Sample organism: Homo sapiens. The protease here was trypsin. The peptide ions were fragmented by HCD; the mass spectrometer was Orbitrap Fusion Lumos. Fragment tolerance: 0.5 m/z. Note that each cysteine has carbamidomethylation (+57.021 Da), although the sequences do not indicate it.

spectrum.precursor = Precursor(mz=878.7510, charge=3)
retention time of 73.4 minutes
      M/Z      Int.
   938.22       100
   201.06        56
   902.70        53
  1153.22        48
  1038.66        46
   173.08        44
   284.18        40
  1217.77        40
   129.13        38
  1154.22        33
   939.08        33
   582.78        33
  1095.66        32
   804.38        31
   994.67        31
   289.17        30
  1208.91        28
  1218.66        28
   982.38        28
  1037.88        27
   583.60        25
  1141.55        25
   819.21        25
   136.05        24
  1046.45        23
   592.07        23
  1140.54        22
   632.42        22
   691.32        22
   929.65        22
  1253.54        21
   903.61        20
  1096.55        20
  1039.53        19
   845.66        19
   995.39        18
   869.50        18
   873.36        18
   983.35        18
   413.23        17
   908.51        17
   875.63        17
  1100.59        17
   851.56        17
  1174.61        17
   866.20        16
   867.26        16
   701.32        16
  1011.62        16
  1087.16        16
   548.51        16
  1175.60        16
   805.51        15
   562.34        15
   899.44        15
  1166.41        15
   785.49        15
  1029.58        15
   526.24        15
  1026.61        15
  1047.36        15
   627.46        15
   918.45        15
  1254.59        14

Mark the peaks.
| m/z | ion |
|---|---|
| 173.08 | a2 |
| 201.06 | b2 |
| 289.17 | y2 |
| 562.34 | y5 |
| 691.32 | y6 |
| 701.32 | y12^2+ |
| 804.38 | y7 |
| 805.51 | y7 M+1 |
| 845.66 | y15^2+ |
| 899.44 | y8-18 |
| 902.70 | y16^2+ |
| 938.22 | y17^2+ |
| 994.67 | y18^2+ |
| 1037.88 | y19^2+ |
| 1046.45 | y9 |
| 1047.36 | y9 M+1 |
| 1095.66 | y20^2+ |
| 1153.22 | y21^2+ |
| 1174.61 | y10 |
| 1175.60 | y10 M+1 |
| 1217.77 | y22^2+ |

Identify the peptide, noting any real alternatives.
AEEDDSLANSSDLLKELLETGDNR [99%]

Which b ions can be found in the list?
b2.

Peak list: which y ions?
y2, y5, y6, y7, y9, y10, y12, y15, y16, y17, y18, y19, y20, y21 and y22.

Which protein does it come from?
Proenkephalin-A (PENK, P01210), residues 144 to 167.